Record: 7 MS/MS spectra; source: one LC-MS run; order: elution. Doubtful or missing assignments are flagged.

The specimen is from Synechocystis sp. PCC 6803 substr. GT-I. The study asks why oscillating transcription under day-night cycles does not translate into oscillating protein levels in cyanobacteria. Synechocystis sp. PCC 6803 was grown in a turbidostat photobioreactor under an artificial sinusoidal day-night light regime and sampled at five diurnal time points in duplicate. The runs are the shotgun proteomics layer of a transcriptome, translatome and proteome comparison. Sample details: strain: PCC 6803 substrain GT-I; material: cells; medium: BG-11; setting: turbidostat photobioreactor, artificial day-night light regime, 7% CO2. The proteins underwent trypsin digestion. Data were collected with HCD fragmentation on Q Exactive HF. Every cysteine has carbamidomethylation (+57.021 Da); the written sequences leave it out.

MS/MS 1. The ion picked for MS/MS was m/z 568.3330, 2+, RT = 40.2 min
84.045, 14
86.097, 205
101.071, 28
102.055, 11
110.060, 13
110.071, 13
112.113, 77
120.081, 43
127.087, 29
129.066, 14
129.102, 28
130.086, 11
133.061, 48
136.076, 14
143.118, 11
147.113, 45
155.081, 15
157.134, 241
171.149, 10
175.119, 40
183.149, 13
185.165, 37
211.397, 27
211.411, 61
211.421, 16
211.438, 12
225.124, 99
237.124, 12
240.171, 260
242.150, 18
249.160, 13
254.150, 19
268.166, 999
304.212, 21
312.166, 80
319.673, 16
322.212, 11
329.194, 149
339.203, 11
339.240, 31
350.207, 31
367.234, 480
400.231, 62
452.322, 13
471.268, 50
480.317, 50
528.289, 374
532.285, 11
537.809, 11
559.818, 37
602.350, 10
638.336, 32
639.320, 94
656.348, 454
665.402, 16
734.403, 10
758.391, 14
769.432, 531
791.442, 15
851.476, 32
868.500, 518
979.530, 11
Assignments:
| m/z | ion |
|---|---|
| 175.119 | y1 |
| 329.194 | y3 |
| 400.231 | y4 |
| 471.268 | y5 |
| 528.289 | y6 |
| 656.348 | y7 |
| 769.432 | y8 |
| 868.500 | y9 |
| 268.166 | b2 |
| 367.234 | b3 |
| 480.317 | b4 |
| 665.402 | b6 |
| 312.166 | y3-NH3 |
| 639.320 | y7-NH3 |
| 851.476 | y9-NH3 |
| 979.530 | y10-NH3 |
| 350.207 | b3-NH3 |
| 112.113 | a1 |
| 240.171 | a2 |
| 339.240 | a3 |
| 452.322 | a4 |
| 559.818 | precursor-NH3^2+ |
| 127.087 | internal PG-CO |
| 129.066 | internal GA |
| 155.081 | internal PG |
| 242.150 | internal IQ |
| 84.045 | Imm-Q-NH3 |
| 86.097 | Imm-L/I |
| 101.071 | Imm-Q |
Candidate sequences:
1. (+26.02)-LQVIQGAAPGR (prob. 90%)
Mods: an acetaldehyde adduct on the N-terminus
Matched intensity: 83%
Cleavages seen: 8 of 10

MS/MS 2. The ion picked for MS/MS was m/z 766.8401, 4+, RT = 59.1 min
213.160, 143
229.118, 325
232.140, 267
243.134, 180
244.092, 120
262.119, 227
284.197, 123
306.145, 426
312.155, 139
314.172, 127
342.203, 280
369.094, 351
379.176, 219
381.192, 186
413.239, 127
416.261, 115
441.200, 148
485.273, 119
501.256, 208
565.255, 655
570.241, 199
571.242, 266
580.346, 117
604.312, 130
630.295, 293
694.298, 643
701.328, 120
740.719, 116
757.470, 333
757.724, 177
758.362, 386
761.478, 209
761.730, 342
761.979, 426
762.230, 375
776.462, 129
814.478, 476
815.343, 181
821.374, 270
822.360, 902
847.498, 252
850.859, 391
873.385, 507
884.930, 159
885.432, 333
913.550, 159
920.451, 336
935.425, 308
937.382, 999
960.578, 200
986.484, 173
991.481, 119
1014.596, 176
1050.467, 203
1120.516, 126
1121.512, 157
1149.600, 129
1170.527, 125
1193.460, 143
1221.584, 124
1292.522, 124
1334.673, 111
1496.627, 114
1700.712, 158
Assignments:
| m/z | ion |
|---|---|
| 232.140 | y2 |
| 379.176 | y3 |
| 565.255 | y4 |
| 694.298 | y5 |
| 822.360 | y7 |
| 937.382 | y8 |
| 1050.467 | y9 |
| 1121.512 | y10 |
| 262.119 | b3 |
| 815.343 | b15^2+ |
| 1700.712 | b16 |
| 850.859 | b16^2+ |
| 501.256 | y4-CH4SO |
| 630.295 | y5-CH4SO |
| 758.362 | y7-CH4SO |
| 873.385 | y8-CH4SO |
| 244.092 | internal DGA |
| 314.172 | internal AIE |
Candidate sequences:
1. GFGFVEMSSDKEEDAAIEALDGAEWM(+15.99)GR as its M+1 isotope (prob. 90%)
Mods: oxidation on M26
Matched intensity: 41%
Cleavages seen: 11 of 27

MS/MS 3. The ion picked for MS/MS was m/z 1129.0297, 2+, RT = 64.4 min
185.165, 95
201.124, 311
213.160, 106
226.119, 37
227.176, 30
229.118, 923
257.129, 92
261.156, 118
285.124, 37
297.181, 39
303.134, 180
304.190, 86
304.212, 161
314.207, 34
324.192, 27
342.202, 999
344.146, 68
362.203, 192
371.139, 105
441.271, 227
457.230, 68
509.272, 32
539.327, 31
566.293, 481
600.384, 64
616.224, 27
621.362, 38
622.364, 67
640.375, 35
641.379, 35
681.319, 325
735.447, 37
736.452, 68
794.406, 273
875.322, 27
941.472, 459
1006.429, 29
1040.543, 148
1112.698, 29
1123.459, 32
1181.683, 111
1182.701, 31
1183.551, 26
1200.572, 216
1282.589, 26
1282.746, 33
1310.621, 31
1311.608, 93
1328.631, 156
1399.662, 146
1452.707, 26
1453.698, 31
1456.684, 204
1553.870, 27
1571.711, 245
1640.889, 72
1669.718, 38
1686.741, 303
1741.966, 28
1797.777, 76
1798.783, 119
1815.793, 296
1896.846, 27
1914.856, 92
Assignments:
| m/z | ion |
|---|---|
| 261.156 | y2 |
| 362.203 | y3 |
| 509.272 | y4 |
| 566.293 | y5 |
| 681.319 | y6 |
| 794.406 | y7 |
| 941.472 | y8 |
| 1040.543 | y9 |
| 1200.572 | y10 |
| 1328.631 | y11 |
| 1399.662 | y12 |
| 1456.684 | y13 |
| 1571.711 | y14 |
| 1686.741 | y15 |
| 1815.793 | y16 |
| 1914.856 | y17 |
| 229.118 | b2 |
| 342.202 | b3 |
| 441.271 | b4 |
| 1183.551 | y10-NH3 |
| 1310.621 | y11-H2O |
| 1311.608 | y11-NH3 |
| 1669.718 | y15-NH3 |
| 1797.777 | y16-H2O |
| 1896.846 | y17-H2O |
| 324.192 | b3-H2O |
| 201.124 | a2 |
| 314.207 | a3 |
| 185.165 | internal LV-CO |
| 213.160 | internal LV |
| 227.176 | internal LL |
| 344.146 | internal VED |
| 457.230 | internal LVED |
| 1798.783 | y16-H2O isotope |
Candidate sequences:
1. DLLVEDN(+0.98)GAQCVFLDGFTNK as its M+1 isotope (prob. 90%)
Mods: deamidation on N7
Matched intensity: 81%
Cleavages seen: 17 of 19

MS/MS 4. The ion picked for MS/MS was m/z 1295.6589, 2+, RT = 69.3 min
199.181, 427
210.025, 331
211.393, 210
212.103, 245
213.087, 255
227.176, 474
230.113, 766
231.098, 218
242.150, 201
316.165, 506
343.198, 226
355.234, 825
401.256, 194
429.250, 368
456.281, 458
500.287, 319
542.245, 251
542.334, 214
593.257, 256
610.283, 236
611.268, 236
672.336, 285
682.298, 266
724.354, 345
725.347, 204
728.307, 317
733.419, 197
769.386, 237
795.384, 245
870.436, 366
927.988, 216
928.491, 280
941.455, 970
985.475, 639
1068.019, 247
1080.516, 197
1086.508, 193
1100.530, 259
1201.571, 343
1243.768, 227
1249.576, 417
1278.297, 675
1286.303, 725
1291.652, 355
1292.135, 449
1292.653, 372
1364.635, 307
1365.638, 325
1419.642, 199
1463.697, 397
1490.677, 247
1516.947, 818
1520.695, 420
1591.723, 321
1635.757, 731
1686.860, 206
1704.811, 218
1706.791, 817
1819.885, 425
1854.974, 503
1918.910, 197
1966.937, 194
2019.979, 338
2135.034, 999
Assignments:
| m/z | ion |
|---|---|
| 725.347 | y6 |
| 1100.530 | y9 |
| 1201.571 | y10 |
| 1364.635 | y11 |
| 1463.697 | y12 |
| 1635.757 | y14 |
| 1706.791 | y15 |
| 1819.885 | y16 |
| 1966.937 | y17 |
| 2135.034 | y19 |
| 1068.019 | y19^2+ |
| 227.176 | b2 |
| 355.234 | b3 |
| 456.281 | b4 |
| 2019.979 | y18-H2O |
| 199.181 | a2 |
| 242.150 | internal LAG |
| 316.165 | internal PAF |
| 343.198 | internal LQT |
| 429.250 | internal PAFL |
| 500.287 | internal PAFLA |
| 1365.638 | y11 isotope |
Candidate sequences:
1. ILQTPAFLAGDVYTN(+0.98)FIEEHLTP (prob. 95%)
Mods: deamidation on N15
Matched intensity: 39%
Cleavages seen: 12 of 22

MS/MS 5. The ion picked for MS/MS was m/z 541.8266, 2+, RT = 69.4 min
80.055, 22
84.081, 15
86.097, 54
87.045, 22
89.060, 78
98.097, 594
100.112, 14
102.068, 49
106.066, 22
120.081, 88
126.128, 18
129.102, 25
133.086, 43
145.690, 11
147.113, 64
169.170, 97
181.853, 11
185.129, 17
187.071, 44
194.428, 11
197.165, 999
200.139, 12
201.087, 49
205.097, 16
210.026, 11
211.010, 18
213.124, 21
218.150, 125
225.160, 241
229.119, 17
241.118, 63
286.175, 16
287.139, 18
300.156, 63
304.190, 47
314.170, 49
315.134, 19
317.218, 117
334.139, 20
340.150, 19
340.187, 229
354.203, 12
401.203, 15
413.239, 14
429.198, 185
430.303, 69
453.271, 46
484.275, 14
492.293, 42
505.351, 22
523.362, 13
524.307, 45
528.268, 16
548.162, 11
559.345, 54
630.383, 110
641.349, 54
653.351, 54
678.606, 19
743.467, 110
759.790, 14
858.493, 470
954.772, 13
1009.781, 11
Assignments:
| m/z | ion |
|---|---|
| 147.113 | y1 |
| 218.150 | y2 |
| 317.218 | y3 |
| 430.303 | y4 |
| 559.345 | y5 |
| 630.383 | y6 |
| 743.467 | y7 |
| 858.493 | y8 |
| 225.160 | b2 |
| 340.187 | b3 |
| 453.271 | b4 |
| 524.307 | b5 |
| 653.351 | b6 |
| 129.102 | y1-H2O |
| 200.139 | y2-H2O |
| 98.097 | a1 |
| 197.165 | a2 |
| 185.129 | internal LA |
| 201.087 | internal AE |
| 229.119 | internal DL |
| 300.156 | internal DLA |
| 314.170 | internal LAE |
| 413.239 | internal AEIV |
| 429.198 | internal DLAE |
| 84.081 | Imm-K-NH3 |
| 86.097 | Imm-L/I |
Candidate sequences:
1. (+26.02)-VVDLAEIVAK (prob. 80%)

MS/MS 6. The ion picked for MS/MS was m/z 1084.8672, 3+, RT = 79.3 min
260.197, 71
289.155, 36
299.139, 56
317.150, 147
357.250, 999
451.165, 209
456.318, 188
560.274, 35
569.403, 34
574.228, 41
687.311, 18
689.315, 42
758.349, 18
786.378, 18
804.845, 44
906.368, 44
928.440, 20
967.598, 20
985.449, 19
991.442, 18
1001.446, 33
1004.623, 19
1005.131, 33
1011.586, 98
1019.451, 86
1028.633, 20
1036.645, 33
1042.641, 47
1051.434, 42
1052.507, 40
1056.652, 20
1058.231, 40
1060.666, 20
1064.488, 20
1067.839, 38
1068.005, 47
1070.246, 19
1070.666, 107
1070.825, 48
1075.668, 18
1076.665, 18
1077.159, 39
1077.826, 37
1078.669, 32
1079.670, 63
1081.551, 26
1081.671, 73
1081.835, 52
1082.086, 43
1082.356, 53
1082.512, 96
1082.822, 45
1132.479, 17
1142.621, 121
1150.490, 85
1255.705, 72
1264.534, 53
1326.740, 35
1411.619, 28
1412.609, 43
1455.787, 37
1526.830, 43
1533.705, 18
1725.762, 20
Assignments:
| m/z | ion |
|---|---|
| 260.197 | y2 |
| 357.250 | y3 |
| 456.318 | y4 |
| 569.403 | y5 |
| 1011.586 | y9 |
| 1142.621 | y10 |
| 1255.705 | y11 |
| 1326.740 | y12 |
| 1455.787 | y13 |
| 1526.830 | y14 |
| 560.274 | b5 |
| 689.315 | b6 |
| 906.368 | b8 |
| 1019.451 | b9 |
| 1150.490 | b10 |
| 1264.534 | b12 |
| 1725.762 | b17 |
| 1001.446 | b9-H2O |
| 1132.479 | b10-H2O |
Candidate sequences:
1. VVTMEEGCLMGGFGSAVAEALMDNNVLVPLK as its M+1 isotope (prob. 99%)
Mods: only the fixed ones
Matched intensity: 52%
Cleavages seen: 16 of 30

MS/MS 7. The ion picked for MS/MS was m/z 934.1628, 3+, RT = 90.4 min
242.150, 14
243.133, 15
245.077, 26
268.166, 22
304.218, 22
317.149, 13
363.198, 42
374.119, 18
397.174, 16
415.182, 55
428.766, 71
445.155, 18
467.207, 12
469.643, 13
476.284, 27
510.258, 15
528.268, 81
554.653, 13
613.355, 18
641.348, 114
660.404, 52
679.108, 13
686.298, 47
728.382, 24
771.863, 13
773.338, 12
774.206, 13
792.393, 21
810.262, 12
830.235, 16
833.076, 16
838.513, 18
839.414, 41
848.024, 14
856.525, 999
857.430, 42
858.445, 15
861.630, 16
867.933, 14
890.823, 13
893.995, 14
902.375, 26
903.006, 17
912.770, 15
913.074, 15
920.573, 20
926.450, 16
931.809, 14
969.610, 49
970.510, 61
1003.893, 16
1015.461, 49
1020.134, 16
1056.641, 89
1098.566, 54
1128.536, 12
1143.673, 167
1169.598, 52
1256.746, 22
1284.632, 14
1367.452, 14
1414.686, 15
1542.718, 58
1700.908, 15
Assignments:
| m/z | ion |
|---|---|
| 363.198 | y3 |
| 476.284 | y4 |
| 660.404 | y6 |
| 856.525 | y8 |
| 428.766 | y8^2+ |
| 969.610 | y9 |
| 1056.641 | y10 |
| 1143.673 | y11 |
| 1700.908 | y16 |
| 415.182 | b4 |
| 528.268 | b5 |
| 641.348 | b6 |
| 728.382 | b7 |
| 857.430 | b8 |
| 970.510 | b9 |
| 1098.566 | b10 |
| 1169.598 | b11 |
| 1284.632 | b12 |
| 1542.718 | b14 |
| 838.513 | y8-H2O |
| 397.174 | b4-H2O |
| 510.258 | b5-H2O |
| 839.414 | b8-H2O |
| 613.355 | a6 |
| 242.150 | internal LQ |
| 243.133 | internal LE |
| 245.077 | internal DE |
| 268.166 | internal PVA |
| 374.119 | internal DEE |
| 445.155 | internal ADEE |
Candidate sequences:
1. N(+0.98)GLELLSELQADEELSSIPVALLTSR as its M+2 isotope (prob. 90%)
Mods: deamidation on N1
Matched intensity: 80%
Cleavages seen: 17 of 25